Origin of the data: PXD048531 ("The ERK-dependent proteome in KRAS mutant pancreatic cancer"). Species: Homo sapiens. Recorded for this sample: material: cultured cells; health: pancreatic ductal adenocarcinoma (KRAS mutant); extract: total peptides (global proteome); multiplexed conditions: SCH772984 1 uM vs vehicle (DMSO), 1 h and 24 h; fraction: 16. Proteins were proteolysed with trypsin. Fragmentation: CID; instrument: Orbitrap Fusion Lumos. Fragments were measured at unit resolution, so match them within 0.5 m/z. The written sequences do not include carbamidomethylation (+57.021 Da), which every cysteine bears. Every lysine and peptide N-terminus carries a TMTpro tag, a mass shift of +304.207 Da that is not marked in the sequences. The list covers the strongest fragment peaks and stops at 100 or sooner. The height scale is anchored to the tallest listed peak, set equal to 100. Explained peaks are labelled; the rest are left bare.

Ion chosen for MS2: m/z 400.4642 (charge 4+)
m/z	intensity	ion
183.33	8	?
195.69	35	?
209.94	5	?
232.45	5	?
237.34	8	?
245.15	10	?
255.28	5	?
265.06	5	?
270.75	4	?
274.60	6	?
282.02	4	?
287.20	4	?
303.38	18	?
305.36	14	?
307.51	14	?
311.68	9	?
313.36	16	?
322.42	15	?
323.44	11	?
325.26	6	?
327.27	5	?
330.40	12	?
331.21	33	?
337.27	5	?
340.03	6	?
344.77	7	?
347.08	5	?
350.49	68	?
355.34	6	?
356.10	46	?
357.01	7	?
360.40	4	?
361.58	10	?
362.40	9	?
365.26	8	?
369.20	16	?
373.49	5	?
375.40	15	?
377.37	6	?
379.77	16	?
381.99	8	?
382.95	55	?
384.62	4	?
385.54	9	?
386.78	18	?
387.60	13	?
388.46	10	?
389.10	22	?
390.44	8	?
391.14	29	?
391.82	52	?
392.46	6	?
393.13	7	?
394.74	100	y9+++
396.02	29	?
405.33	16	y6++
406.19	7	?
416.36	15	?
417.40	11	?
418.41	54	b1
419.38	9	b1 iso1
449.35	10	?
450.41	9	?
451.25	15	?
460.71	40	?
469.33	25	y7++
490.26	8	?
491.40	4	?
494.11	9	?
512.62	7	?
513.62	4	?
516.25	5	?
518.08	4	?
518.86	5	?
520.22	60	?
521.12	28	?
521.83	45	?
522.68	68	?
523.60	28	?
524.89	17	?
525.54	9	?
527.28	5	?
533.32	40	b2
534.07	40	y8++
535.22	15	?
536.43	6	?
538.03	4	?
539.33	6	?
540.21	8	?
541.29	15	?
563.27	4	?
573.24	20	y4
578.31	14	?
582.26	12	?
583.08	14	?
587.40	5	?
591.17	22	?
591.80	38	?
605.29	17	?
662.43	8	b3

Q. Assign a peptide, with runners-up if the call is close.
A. {"IDEQVHNHFR": 0.90}

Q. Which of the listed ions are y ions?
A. y4, y6, y7, y8 and y9.

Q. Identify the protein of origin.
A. TBC1 domain family member 22B (TBC1D22B, Q9NU19), residues 387 to 396.